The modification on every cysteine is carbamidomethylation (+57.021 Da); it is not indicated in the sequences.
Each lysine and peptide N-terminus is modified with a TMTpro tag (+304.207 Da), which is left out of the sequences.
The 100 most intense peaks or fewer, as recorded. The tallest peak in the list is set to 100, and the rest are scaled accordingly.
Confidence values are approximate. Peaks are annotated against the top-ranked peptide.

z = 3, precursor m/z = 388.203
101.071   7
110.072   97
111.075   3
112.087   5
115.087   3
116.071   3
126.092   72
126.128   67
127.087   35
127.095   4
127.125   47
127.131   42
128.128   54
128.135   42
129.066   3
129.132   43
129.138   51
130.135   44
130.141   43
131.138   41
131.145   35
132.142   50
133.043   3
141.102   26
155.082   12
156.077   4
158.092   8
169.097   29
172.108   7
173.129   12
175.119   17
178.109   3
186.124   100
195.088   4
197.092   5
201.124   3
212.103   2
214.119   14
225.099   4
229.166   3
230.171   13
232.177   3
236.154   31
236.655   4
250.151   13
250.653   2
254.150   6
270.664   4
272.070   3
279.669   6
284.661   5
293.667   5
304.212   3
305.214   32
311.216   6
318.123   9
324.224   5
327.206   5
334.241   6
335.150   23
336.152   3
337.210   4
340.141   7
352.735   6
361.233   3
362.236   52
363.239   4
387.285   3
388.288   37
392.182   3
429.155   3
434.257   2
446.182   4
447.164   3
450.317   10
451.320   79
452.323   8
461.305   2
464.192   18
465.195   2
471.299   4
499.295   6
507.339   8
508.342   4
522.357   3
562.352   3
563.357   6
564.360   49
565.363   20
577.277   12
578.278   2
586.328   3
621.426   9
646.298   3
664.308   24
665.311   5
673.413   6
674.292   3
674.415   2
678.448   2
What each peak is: 175.119 is y1 +R; 335.150 is y2 +C; 464.192 is y3 +E; 577.277 is y4 +I; 664.308 is y5 +S; 362.236 is b1 +G; 499.295 is b2 +H; 250.151 is b2++; 586.328 is b3 +S; 293.667 is b3++; 158.092 is y1-NH3; 318.123 is y2-NH3; 446.182 is y3-H2O; 447.164 is y3-NH3; 646.298 is y5-H2O; 392.182 is y6-H2O++; 284.661 is b3-H2O++; 334.241 is a1; 471.299 is a2; 110.072 is imm. H; 112.087 is imm. R-NH3; 133.043 is imm. C(cam); 305.214 is intact tag; 126.128 is reporter ion; 127.125 is reporter ion; 127.131 is reporter ion; 128.128 is reporter ion; 128.135 is reporter ion; 129.132 is reporter ion; 129.138 is reporter ion; 130.135 is reporter ion; 130.141 is reporter ion; 131.138 is reporter ion; 131.145 is reporter ion; 132.142 is reporter ion; 111.075 is imm. H iso1; 250.653 is b2++ iso1; 336.152 is y2 iso1; 363.239 is b1 iso1; 465.195 is y3 iso1; 578.278 is y4 iso1; 665.311 is y5 iso1
Best match: GHSIECR
Estimated confidence: confident
Mods: only the fixed ones | Explained intensity: 57% | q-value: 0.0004 | Precursor neutral mass: 1161.587 Da | Residues the ladder does not order: none

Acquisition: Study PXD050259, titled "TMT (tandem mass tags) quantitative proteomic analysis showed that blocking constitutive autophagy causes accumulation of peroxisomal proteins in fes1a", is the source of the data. Species: Arabidopsis thaliana. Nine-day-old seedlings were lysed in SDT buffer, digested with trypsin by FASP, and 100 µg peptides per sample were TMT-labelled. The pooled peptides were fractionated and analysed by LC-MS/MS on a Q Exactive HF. Sample details: material: seedlings; medium: MS solid medium. The proteins had been digested by trypsin. How were the spectra acquired? On Q Exactive HF, using HCD.